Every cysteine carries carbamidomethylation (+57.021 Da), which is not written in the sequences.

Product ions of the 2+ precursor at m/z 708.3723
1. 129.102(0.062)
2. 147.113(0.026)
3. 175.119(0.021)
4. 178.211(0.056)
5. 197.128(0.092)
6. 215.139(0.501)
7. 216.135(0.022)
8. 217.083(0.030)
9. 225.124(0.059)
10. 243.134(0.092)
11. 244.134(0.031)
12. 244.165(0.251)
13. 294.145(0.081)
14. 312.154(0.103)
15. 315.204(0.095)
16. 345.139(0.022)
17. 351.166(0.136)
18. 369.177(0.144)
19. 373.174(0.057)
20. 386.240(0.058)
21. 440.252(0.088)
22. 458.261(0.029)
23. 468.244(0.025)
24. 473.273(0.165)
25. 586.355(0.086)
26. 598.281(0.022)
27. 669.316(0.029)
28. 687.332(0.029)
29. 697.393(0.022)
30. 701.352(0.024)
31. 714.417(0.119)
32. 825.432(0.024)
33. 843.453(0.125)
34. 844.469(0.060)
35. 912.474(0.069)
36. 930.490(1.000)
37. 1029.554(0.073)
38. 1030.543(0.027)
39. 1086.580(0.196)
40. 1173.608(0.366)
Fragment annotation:
ion	m/z
y1 +K	147.113
y2 +P	244.165
y3 +A	315.204
y4 +A	386.240
y5 +S	473.273
y6 +L	586.355
y7 +Q	714.417
y8 +E	843.453
y9 +S	930.490
y10 +V	1029.554
y11 +G	1086.580
y12 +S	1173.608
b2 +EL	243.134
y1-H2O	129.102
y7-NH3	697.393
y9-H2O	912.474
b2-H2O	225.124
b3-H2O	312.154
b4-H2O	369.177
b5-H2O	468.244
a2	215.139
internal SE	217.083
internal SEQ	345.139
internal GVSE	373.174
Ranked matches:
* ELSGVSEQLSAAPK - 99%
PTMs: none; Chemical formula: C60H102N16O23; Monoisotopic mass: 1414.7304 Da; Intensity explained: 83%; Cleavages seen: 12 of 13; Precursor neutral mass: 1414.730 Da

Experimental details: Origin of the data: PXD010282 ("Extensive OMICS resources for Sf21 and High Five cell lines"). Species listed for the study: Spodoptera frugiperda and Trichoplusia ni. The sample: strain: High Five; material: cells; extract: tryptic peptides, high pH reversed-phase prefractionated; method: MaxQuant Andromeda peak list, HCD FTMS. Cleaved with trypsin. Fragment peaks have been charge-reduced to 1+ wherever their charge could be determined.